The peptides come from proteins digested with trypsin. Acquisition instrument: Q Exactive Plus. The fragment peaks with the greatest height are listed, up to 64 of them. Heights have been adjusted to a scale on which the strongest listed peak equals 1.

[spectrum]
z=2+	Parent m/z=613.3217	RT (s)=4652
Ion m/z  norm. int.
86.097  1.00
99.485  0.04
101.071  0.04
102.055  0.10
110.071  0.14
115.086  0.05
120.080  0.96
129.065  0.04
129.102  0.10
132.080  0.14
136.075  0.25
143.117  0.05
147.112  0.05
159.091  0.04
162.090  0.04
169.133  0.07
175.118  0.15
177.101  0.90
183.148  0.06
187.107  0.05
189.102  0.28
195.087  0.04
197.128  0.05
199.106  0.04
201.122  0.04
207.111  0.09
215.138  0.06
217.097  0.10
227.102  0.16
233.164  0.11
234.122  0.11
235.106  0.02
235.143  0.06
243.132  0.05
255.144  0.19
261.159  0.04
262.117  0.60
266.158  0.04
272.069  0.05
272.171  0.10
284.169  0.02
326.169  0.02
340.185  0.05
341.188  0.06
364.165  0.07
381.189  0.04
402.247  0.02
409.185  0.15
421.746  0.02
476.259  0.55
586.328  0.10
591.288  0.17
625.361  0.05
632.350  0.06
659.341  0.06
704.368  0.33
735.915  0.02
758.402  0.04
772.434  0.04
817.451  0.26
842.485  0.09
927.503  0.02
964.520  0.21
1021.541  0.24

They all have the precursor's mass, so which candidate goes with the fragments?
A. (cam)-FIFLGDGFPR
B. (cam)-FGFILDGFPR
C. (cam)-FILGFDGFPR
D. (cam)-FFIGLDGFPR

B, which is (cam)-FGFILDGFPR.

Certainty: probable, 85%
Peak annotations: 86.097 imm L/I, 120.080 imm F, 175.118 y1, 177.101 a1, 233.164 FI-CO internal, 234.122 a2, 255.144 y2-NH3, 261.159 FI internal, 262.117 b2, 272.171 y2, 381.189 a3, 409.185 b3, 476.259 y4, 591.288 y5, 704.368 y6, 817.451 y7, 964.520 y8, 1021.541 y9